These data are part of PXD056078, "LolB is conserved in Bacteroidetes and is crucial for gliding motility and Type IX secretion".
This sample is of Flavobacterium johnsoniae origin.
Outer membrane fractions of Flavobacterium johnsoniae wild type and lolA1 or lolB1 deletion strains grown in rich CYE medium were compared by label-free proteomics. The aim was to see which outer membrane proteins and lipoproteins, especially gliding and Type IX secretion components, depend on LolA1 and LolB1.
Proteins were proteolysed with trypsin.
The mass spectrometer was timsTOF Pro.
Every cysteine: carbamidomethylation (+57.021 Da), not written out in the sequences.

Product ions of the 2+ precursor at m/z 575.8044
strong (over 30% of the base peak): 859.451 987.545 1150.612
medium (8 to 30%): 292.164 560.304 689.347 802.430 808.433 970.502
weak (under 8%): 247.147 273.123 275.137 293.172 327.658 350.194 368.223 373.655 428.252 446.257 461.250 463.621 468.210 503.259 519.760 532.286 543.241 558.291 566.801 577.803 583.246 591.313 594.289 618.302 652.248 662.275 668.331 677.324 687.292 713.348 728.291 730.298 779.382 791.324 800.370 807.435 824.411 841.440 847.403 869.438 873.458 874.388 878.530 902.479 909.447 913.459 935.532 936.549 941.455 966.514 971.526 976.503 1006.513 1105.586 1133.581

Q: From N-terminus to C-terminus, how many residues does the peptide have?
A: Length: 10 residues.

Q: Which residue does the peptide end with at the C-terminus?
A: The residue is lysine (K).

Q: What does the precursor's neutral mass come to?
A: In daltons, 1149.594, from (m/z − 1.00728) × 2.

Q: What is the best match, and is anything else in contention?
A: YKGLENEGLK (confidence 90%)

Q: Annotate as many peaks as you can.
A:
  275.137 b2-NH3
  292.164 b2
  428.252 y4-H2O
  446.257 y4
  560.304 y5
  566.801 precursor-H2O^2
  591.313 b5
  689.347 y6
  802.430 y7
  841.440 y8-H2O
  859.451 y8
  874.388 b8-NH3
  987.545 y9
  1150.612 precursor

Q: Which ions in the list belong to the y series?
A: y4, y5, y6, y7, y8 and y9.